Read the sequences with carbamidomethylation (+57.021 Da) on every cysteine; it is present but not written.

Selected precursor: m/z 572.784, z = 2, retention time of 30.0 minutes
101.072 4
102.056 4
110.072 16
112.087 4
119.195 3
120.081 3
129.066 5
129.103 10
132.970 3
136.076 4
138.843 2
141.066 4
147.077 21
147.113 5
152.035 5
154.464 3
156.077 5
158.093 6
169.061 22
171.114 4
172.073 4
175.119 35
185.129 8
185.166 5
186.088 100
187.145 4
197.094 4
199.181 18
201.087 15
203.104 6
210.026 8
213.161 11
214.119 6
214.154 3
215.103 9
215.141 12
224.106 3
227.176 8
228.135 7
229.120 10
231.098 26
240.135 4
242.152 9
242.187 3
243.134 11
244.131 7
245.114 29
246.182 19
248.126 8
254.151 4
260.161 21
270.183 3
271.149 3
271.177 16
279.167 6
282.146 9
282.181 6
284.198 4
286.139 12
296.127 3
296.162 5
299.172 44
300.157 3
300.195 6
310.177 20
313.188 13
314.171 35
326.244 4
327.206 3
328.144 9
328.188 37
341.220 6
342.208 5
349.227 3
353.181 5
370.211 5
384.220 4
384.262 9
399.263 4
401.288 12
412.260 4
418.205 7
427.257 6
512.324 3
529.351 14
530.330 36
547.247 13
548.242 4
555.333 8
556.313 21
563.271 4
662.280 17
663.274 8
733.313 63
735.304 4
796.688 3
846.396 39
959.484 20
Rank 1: GQLIADEGGER
Reliability: very strong, 99%
PTMs: none
Theoretical neutral mass: 1143.5520 Da
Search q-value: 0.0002
From protein: Uncharacterized protein (AXG93_3017s1310, A0A176WGK5)
Residues: 1106-1116
Taxon: Marchantia polymorpha
Neutral mass: 1143.553 Da
Order not shown by the fragments: G1-Q2, G8-E10
Assignments: 101.07 Imm-Q; 102.06 Imm-E; 112.09 Imm-R-17; 158.09 a2; 169.06 b2-17; 175.12 y1; 186.09 b2; 271.18 a3; 282.15 b3-17; 299.17 b3; 300.16 internal IAD; 384.26 a4; 412.26 b4; 418.21 y4; 547.25 y5; 662.28 y6; 733.31 y7; 846.40 y8; 959.48 y9

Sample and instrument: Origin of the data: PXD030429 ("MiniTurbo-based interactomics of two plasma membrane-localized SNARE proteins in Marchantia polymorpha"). The sample was sourced from Marchantia polymorpha. The protease used was trypsin. Mass spectrometer Q Exactive, fragmentation HCD.